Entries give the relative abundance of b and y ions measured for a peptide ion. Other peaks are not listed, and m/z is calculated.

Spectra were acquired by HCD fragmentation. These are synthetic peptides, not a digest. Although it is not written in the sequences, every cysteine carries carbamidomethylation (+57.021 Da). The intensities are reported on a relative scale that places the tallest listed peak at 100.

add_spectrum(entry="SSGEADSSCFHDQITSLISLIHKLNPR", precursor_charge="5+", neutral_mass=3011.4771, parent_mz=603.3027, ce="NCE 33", Mz=[175.071, 175.119, 232.093, 272.172, 359.889, 361.135, 382.730, 386.215, 397.584, 432.173, 435.278, 439.272, 495.814, 497.972, 499.299, 539.330, 547.199, 595.872, 627.394, 634.231, 640.728, 652.414, 662.381, 695.930, 704.757, 711.404, 746.454, 761.299, 764.453, 764.748, 793.758, 802.996, 822.769, 861.111, 867.025, 877.537, 884.790, 924.539, 990.621, 993.068, 1077.653, 1190.737, 1408.507], int=[29, 4, 5, 13, 1, 14, 43, 12, 4, 6, 3, 21, 15, 1, 28, 100, 8, 84, 38, 2, 1, 29, 5, 69, 19, 4, 32, 5, 48, 6, 13, 2, 15, 9, 2, 17, 9, 4, 5, 3, 15, 3, 3], annotation=["b2", "y1", "b3", "y2", "y9 3+", "b4", "y6 2+", "y3", "y10 3+", "b5", "y11 3+", "y7 2+", "y8 2+", "y13 3+", "y4", "y9 2+", "b6", "y10 2+", "y5", "b7", "b12 2+", "y11 2+", "y17 3+", "y12 2+", "b13 2+", "y18 3+", "y13 2+", "b14 2+", "y6", "y19 3+", "y20 3+", "y14 2+", "y21 3+", "y22 3+", "y15 2+", "y7", "y23 3+", "y16 2+", "y8", "y17 2+", "y9", "y10", "b13"])

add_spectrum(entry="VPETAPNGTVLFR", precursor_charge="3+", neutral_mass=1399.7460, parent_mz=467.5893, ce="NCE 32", Mz=[175.119, 197.128, 218.139, 267.674, 322.187, 435.271, 452.256, 498.256, 534.340, 635.388, 692.409, 806.452], int=[33, 9, 5, 5, 37, 100, 12, 23, 66, 15, 23, 12], annotation=["y1", "b2", "y3 2+", "y4 2+", "y2", "y3", "y8 2+", "b5", "y4", "y5", "y6", "y7"])

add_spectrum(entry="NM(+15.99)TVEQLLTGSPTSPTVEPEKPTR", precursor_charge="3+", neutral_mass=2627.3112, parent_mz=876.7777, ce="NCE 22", Mz=[175.119, 262.086, 363.133, 364.208, 373.219, 428.730, 462.202, 478.264, 501.314, 577.314, 591.244, 620.830, 671.354, 719.303, 719.880, 727.410, 763.396, 791.907, 832.387, 842.431, 856.452, 898.973, 945.471, 955.515, 955.521, 1019.544, 1046.519, 1084.066, 1103.540, 1133.600, 1153.621, 1184.124, 1190.572, 1240.653, 1341.701, 1438.754, 1582.807], int=[2, 70, 21, 13, 8, 7, 26, 2, 5, 19, 15, 9, 1, 11, 52, 16, 31, 84, 23, 100, 14, 86, 15, 34, 34, 26, 10, 77, 2, 24, 12, 53, 7, 2, 1, 5, 1], annotation=["y1", "b2", "b3", "y6 2+", "y3", "y7 2+", "b4", "y8 2+", "y4", "y10 2+", "b5", "y11 2+", "y12 2+", "b6", "y13 2+", "y6", "y14 2+", "y15 2+", "b7", "y16 2+", "y7", "y17 2+", "b8", "y18 2+", "y8", "y19 2+", "b9", "y20 2+", "b10", "y21 2+", "y10", "y22 2+", "b11", "y11", "y12", "y13", "y15"])

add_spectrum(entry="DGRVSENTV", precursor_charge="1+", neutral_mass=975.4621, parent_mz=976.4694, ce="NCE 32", Mz=[329.157, 428.225, 515.257, 644.300, 758.343, 804.421, 859.390, 861.442], int=[11, 6, 5, 15, 7, 6, 8, 100], annotation=["b3", "b4", "b5", "b6", "b7", "y7", "b8", "y8"])

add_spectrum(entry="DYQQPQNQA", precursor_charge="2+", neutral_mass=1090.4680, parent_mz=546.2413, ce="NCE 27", Mz=[218.114, 279.098, 332.156, 407.156, 460.215, 535.215, 557.268, 632.267, 685.326, 760.326, 813.385, 874.369, 1002.428], int=[7, 22, 11, 34, 2, 35, 100, 1, 6, 5, 2, 4, 1], annotation=["y2", "b2", "y3", "b3", "y4", "b4", "y5", "b5", "y6", "b6", "y7", "b7", "b8"])